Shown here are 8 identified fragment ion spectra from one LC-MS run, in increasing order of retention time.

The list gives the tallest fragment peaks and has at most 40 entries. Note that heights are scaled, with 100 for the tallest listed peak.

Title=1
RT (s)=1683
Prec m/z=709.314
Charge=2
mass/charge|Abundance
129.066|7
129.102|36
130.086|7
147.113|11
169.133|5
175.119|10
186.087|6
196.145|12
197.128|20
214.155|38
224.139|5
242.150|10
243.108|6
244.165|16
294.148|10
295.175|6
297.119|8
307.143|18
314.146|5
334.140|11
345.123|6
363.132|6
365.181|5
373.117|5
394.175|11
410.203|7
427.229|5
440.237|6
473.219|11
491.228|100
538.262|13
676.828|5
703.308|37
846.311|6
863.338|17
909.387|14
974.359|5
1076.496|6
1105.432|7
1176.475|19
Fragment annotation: 147.11 y1 +K, 307.14 y2 +C(cam), 394.18 y3 +S, 491.23 y4 +P, 703.31 y6 +PD, 863.34 y7 +C(cam), 1105.43 y9 +NQ, 1176.48 y10 +A, 242.15 b2 +QI, 427.23 b4 +AN, 129.10 y1-H2O, 130.09 y1-NH3, 473.22 y4-H2O, 846.31 y7-NH3, 224.14 b2-H2O, 295.18 b3-H2O, 410.20 b4-NH3, 538.26 b5-NH3, 909.39 b8-H2O, 214.16 a2, 186.09 int. AN, 243.11 int. NQ, 314.15 int. ANQ, 345.12 int. PSC(cam), 373.12 int. C(cam)PD
Rank 1: QIANQC(cam)PDPSC(cam)K
Reliability: 0.99
Monoisotopic mass: 1416.6126 Da
Share of listed intensity explained: 75%

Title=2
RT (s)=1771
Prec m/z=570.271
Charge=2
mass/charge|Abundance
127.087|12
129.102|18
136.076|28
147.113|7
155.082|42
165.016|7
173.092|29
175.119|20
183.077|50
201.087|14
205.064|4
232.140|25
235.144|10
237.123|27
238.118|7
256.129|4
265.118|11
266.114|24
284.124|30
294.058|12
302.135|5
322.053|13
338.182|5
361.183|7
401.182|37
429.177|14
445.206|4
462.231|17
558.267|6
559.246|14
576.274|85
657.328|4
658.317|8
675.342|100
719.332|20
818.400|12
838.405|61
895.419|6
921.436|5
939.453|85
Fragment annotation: 175.12 y1 +R, 232.14 y2 +G, 361.18 y3 +E, 462.23 y4 +T, 576.27 y5 +N, 675.34 y6 +V, 838.41 y7 +Y, 939.45 y8 +T, 201.09 b2 +(ac)-SA, 302.14 b3 +T, 445.21 y4-NH3, 558.27 y5-H2O, 559.25 y5-NH3, 657.33 y6-H2O, 658.32 y6-NH3, 921.44 y8-H2O, 183.08 b2-H2O, 284.12 b3-H2O, 173.09 a2, 237.12 int. TY-CO, 265.12 int. TY, 136.08 imm(Y)
Rank 1: (ac)-SATYVNTEGR
Reliability: 0.99
Monoisotopic mass: 1138.5255 Da
Share of listed intensity explained: 72%

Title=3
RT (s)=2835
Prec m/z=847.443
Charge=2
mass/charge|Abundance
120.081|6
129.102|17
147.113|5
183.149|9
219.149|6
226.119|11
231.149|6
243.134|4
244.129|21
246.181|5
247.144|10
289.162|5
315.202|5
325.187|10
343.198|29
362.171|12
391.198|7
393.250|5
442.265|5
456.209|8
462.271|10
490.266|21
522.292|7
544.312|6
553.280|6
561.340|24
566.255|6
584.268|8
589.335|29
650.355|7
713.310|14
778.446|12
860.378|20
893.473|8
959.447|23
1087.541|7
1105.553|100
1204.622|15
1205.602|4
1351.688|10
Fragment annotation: 147.11 y1 +K, 246.18 y2 +V, 393.25 y3 +F, 522.29 y4 +E, 650.36 y5 +Q, 778.45 y6 +K, 893.47 y7 +D, 1105.55 y9 +PD, 553.28 y9^2+, 1204.62 y10 +V, 1351.69 y11 +F, 244.13 b2 +KD, 343.20 b3 +V, 490.27 b4 +F, 589.34 b5 +V, 129.10 y1-H2O, 1087.54 y9-H2O, 226.12 b2-H2O, 325.19 b3-H2O, 315.20 a3, 462.27 a4, 561.34 a5, 219.15 int. VF-CO, 247.14 int. VF, 362.17 int. DVF, 456.21 int. PDDK, 584.27 int. PDDKQ, 713.31 int. PDDKQE, 120.08 imm(F)
Rank 1: KDVFVPDDKQEFVK
Reliability: 0.99
Monoisotopic mass: 1692.8723 Da
Share of listed intensity explained: 82%

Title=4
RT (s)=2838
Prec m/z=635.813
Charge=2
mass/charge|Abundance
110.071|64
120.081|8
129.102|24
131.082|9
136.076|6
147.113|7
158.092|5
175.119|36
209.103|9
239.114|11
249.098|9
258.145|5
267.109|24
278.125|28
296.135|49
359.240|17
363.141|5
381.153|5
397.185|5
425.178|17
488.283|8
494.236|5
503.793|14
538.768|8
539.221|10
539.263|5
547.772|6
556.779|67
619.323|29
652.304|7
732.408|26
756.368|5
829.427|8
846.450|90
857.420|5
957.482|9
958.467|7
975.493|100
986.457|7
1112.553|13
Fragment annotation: 175.12 y1 +R, 359.24 y3 +AI, 488.28 y4 +E, 619.32 y5 +M, 732.41 y6 +L, 846.45 y7 +N, 975.49 y8 +E, 1112.55 y9 +H, 556.78 y9^2+, 296.14 b3 +SAH, 425.18 b4 +E, 539.22 b5 +N, 652.30 b6 +L, 158.09 y1-NH3, 829.43 y7-NH3, 957.48 y8-H2O, 958.47 y8-NH3, 547.77 y9-H2O^2+, 278.13 b3-H2O, 131.08 a2, 397.19 a4, 209.10 int. AH, 239.11 int. HE-CO, 249.10 int. HE-H2O, 267.11 int. HE, 363.14 int. HEN-H2O, 381.15 int. HEN, 494.24 int. HENL, 110.07 imm(H)
Rank 1: SAHENLMEAIR
Reliability: 0.99
Monoisotopic mass: 1269.6136 Da
Share of listed intensity explained: 88%

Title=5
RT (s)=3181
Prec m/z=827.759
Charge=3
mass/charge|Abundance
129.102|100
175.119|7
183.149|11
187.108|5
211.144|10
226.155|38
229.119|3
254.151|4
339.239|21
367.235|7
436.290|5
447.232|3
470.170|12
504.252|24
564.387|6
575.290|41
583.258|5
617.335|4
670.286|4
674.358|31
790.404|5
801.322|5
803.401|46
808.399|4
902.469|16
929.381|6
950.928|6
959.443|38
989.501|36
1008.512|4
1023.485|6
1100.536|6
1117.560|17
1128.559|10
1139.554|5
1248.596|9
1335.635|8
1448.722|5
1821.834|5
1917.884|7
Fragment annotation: 175.12 y1 +R, 447.23 y5, 504.25 y6 +G, 575.29 y7 +A, 674.36 y8 +V, 803.40 y9 +E, 902.47 y10 +V, 989.50 y11 +S, 1117.56 y12 +Q, 1248.60 y13 +M, 1335.64 y14 +S, 1448.72 y15 +L, 1917.88 y19, 959.44 y19^2+, 1023.49 y20^2+ +K, 1128.56 y22^2+ +PL, 226.16 b2 +PK, 436.29 b4 +PL, 564.39 b5 +K, 617.34 b11^2+, 790.40 b14^2+ +MQS, 1100.54 y12-NH3, 950.93 y19-NH3^2+, 183.15 int. PL-CO, 187.11 int. SV, 211.14 int. PL, 229.12 int. DL, 339.24 int. KPL, 470.17 int. PPC(cam)D, 583.26 int. PPC(cam)DL, 670.29 int. PPC(cam)DLS
Rank 1: PKPLKPPC(cam)DLSMQSVEVAGSGGAR
Reliability: 0.99
Monoisotopic mass: 2480.2516 Da
Share of listed intensity explained: 76%

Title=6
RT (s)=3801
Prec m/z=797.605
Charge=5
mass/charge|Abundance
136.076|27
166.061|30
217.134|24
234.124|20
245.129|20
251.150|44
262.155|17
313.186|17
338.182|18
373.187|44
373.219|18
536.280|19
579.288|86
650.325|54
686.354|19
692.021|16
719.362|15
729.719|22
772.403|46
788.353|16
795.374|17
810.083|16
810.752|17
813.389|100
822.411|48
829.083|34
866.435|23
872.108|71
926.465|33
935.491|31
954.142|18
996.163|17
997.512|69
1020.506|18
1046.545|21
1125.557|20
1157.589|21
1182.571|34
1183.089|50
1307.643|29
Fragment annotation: 373.22 y3 +TPR, 536.28 y4 +Y, 650.33 y5 +N, 813.39 y6 +Y, 926.47 y7 +L, 997.51 y8 +A, 1125.56 y9 +Q, 251.15 b2 +IH, 338.18 b3 +S, 1157.59 b20^2+, 810.08 b22^3+ +GG, 829.08 b23^3+ +G, 1307.64 b24^2+ +E, 872.11 b24^3+, 996.16 b27^3+ +PFQ, 795.37 y6-H2O, 217.13 b4-H2O^2+, 245.13 int. PF, 313.19 int. QAL, 373.19 int. PFQ, 136.08 imm(Y)
Rank 1: IHSLSSNKPQRPVFTHENIQGGGEPFQALYNYTPR isolated at M+1
Reliability: 0.85
Monoisotopic mass: 3981.9874 Da
Share of listed intensity explained: 56%

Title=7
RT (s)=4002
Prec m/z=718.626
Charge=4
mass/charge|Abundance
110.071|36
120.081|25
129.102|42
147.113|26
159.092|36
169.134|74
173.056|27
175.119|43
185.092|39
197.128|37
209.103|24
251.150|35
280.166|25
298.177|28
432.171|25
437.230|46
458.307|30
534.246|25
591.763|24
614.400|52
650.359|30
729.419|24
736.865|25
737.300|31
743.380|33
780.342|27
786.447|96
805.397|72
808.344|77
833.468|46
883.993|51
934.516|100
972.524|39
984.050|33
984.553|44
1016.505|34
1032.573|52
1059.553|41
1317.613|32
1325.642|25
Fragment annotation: 175.12 y1 +R, 833.47 y14^2+, 883.99 y15^2+ +T, 934.52 y16^2+ +T, 984.05 y17^2+ +V, 1032.57 y18^2+ +P, 209.10 b2 +AH, 737.30 b8, 808.34 b9 +A, 780.34 a9, 280.17 int. PVT-H2O, 298.18 int. PVT, 110.07 imm(H), 984.55 y17^2+ isotope
Rank 1: AHN(deam)MAGPGAPVTTTEPVTVQEILQRPR
Reliability: 0.90
Monoisotopic mass: 2870.4709 Da
Share of listed intensity explained: 38%

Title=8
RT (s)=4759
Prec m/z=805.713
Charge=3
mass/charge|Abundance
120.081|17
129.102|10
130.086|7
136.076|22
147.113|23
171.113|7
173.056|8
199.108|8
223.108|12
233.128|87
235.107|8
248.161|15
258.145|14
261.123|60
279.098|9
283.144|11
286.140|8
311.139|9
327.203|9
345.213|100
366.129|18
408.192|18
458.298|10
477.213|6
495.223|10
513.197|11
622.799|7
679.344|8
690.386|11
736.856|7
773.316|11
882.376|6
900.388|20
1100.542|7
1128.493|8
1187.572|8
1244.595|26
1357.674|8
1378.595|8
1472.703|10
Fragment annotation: 147.11 y1 +K, 248.16 y2 +T, 345.21 y3 +P, 458.30 y4 +I, 690.39 y6 +TM, 1100.54 y10, 1187.57 y11 +S, 1244.60 y12 +G, 622.80 y12^2+, 1357.67 y13 +L, 679.34 y13^2+, 1472.70 y14 +D, 736.86 y14^2+, 173.06 b2 +N(deam)G, 286.14 b3 +L, 129.10 y1-H2O, 130.09 y1-NH3, 327.20 y3-H2O, 258.15 a3, 171.11 int. GL, 199.11 int. PT, 233.13 int. PY-CO, 235.11 int. FS, 261.12 int. PY, 279.10 int. YD, 283.14 int. YF-CO, 311.14 int. YF, 366.13 int. SYD, 408.19 int. PYF, 495.22 int. PYFS, 513.20 int. FSYD, 773.32 int. PYFSYD, 120.08 imm(F), 136.08 imm(Y)
Rank 1: N(deam)GLPYFSYDLGSGDTHTMIPTK
Reliability: 0.99
Monoisotopic mass: 2414.1100 Da
Share of listed intensity explained: 91%

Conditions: Organism: Homo sapiens. Sample details: clinical group: histologically normal; time: adult; material: heart; extract: SDS-PAGE gel protein fractionation; method: gel fractionation, LTQ Orbitrap Elite; fraction: 10. Peptides were produced with trypsin as the protease. Peptides were fragmented with HCD.